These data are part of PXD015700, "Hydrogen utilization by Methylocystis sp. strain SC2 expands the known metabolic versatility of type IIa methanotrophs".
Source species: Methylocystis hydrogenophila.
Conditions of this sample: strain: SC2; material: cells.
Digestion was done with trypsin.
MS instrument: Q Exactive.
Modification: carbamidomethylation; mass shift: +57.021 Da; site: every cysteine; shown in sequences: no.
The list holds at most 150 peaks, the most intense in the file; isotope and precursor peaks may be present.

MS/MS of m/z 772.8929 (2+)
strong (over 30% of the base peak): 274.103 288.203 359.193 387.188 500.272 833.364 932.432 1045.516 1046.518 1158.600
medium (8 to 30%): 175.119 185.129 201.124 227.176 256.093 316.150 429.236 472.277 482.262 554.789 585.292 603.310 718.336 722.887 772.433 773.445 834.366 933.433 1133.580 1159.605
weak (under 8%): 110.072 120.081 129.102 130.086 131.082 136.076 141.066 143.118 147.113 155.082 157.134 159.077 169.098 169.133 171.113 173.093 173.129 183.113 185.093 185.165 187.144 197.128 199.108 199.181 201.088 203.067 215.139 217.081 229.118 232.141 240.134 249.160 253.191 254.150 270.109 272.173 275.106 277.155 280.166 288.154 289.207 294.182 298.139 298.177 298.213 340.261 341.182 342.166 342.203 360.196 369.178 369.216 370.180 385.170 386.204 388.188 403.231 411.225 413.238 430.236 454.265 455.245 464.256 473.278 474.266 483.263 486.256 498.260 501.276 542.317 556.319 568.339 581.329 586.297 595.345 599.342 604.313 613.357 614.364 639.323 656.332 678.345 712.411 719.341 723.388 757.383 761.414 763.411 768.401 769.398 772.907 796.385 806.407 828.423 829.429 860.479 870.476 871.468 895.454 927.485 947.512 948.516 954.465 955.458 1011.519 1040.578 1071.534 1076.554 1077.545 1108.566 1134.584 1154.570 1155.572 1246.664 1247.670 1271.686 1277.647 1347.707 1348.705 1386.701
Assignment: ASDILIVDDEADIR
P(correct): 99%
Calculated monoisotopic mass: 1543.7730 Da
Share of listed intensity explained: 73%
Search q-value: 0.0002
Measured neutral mass: 1543.771 Da
Order not fixed by the main ion series: A1-S2
Matched peaks: 175.12: y1; 288.20: y2; 403.23: y3; 474.27: y4; 603.31: y5; 718.34: y6; 833.36: y7; 932.43: y8; 1045.52: y9; 1158.60: y10; 1271.69: y11; 1386.70: y12; 159.08: b2; 274.10: b3; 387.19: b4; 500.27: b5; 613.36: b6; 386.20: y3-NH3; 141.07: b2-H2O; 256.09: b3-H2O; 369.18: b4-H2O; 482.26: b5-H2O; 595.35: b6-H2O; 131.08: a2; 359.19: a4; 472.28: a5; 173.09: int. EA-CO; 199.18: int. IL-CO; 201.09: int. EA; 201.12: int. DI-CO; 203.07: int. SD; 227.18: int. IL; 229.12: int. DI; 298.14: int. SDI-H2O; 316.15: int. SDI; 340.26: int. ILI; 342.20: int. DIL; 429.24: int. SDIL; 275.11: b3 isotope; 289.21: y2 isotope; 360.20: a4 isotope; 370.18: b4-H2O isotope; 388.19: b4 isotope; 430.24: int. SDIL isotope; 473.28: a5 isotope; 483.26: b5-H2O isotope; 501.28: b5 isotope; 604.31: y5 isotope; 614.36: b6 isotope; 719.34: y6 isotope; 834.37: y7 isotope; 933.43: y8 isotope; 1046.52: y9 isotope; 1159.61: y10 isotope